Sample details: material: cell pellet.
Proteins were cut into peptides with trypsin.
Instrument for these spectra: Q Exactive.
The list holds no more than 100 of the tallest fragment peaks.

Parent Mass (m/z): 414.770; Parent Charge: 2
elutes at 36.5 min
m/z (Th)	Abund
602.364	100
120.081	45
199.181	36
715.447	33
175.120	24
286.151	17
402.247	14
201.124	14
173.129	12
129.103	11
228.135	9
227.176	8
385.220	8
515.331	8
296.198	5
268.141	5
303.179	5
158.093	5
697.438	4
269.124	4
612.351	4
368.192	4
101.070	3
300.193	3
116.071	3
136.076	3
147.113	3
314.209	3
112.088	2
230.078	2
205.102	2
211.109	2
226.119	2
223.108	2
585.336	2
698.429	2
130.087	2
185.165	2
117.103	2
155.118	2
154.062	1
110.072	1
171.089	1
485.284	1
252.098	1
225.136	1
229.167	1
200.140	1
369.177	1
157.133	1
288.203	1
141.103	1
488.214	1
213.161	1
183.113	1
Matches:
1) ILSIVQR (high, 99%)
PTMs: none
Calculated monoisotopic mass: 827.5229 Da
Explained intensity: 74%
Bonds covered: 6 of 6
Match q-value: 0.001
Protein: Beta sliding clamp (HMPREF9195_00790, A0AA87TFA2)
Location: 200-206
Observed mass: 827.525 Da
Order taken from the database: none
Explained peaks: Q immonium 101.070; R-NH3 immonium 112.088; y1-NH3 158.093; int(LS-CO) 173.129; y1 175.120; int(LS-H2O) 183.113; int(IV-CO) 185.165; a2 199.181; int(VQ-CO) 200.140; int(LS) 201.124; int(IV) 213.161; b2 227.176; int(VQ) 228.135; y2-NH3 286.151; b3-H2O 296.198; int(SIV) 300.193; y2 303.179; b3 314.209; y3-NH3 385.220; y3 402.247; y4 515.331; y5-NH3 585.336; y5 602.364; y6-H2O 697.438; y6 715.447